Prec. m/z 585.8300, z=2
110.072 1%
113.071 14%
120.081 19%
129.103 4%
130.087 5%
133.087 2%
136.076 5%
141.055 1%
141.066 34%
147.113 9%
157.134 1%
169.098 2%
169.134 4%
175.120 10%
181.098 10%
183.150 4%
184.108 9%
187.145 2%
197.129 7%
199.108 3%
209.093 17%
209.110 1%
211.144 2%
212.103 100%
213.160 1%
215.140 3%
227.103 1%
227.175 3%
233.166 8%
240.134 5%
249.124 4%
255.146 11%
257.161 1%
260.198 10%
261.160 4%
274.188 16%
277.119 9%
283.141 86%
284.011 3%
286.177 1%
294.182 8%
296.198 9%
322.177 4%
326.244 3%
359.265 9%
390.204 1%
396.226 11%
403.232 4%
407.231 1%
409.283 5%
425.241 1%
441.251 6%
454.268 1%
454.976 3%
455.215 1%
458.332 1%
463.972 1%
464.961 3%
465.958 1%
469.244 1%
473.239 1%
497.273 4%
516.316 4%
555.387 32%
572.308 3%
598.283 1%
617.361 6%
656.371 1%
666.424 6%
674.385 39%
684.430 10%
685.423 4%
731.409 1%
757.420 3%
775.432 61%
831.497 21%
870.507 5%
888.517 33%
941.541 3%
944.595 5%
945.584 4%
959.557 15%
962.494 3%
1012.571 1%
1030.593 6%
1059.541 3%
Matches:
1) [+43.0058]-PAALTGTLEVR: near certain, 99%
Modifications: carbamylation on the N-terminus
Formula: C50H87N15O17
Monoisotopic mass: 1169.6404 Da
Error: +4.3 ppm
Explained intensity: 62%
Residues whose order the peaks leave open: none
Matched peaks: 175.120 -> y1 +R | 274.188 -> y2 +V | 403.232 -> y3 +E | 516.316 -> y4 +L | 617.361 -> y5 +T | 674.385 -> y6 +G | 775.432 -> y7 +T | 888.517 -> y8 +L | 959.557 -> y9 +A | 1030.593 -> y10 +A | 141.066 -> b1 +[+43.0058]-P | 212.103 -> b2 +A | 283.141 -> b3 +A | 396.226 -> b4 +L | 497.273 -> b5 +T | 257.161 -> y2-NH3 | 656.371 -> y6-H2O | 757.420 -> y7-H2O | 870.507 -> y8-H2O | 941.541 -> y9-H2O | 113.071 -> a1 | 184.108 -> a2 | 255.146 -> a3 | 187.145 -> LT-CO internal | 197.129 -> LT-H2O internal | 215.140 -> LT internal | 286.177 -> ALT internal

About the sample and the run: Source species: Homo sapiens. Conditions of this sample: strain: HEK293T; material: cells; method: Q Exactive, data-dependent MS/MS. Cleavage enzyme: trypsin. Fragment ions were generated by HCD.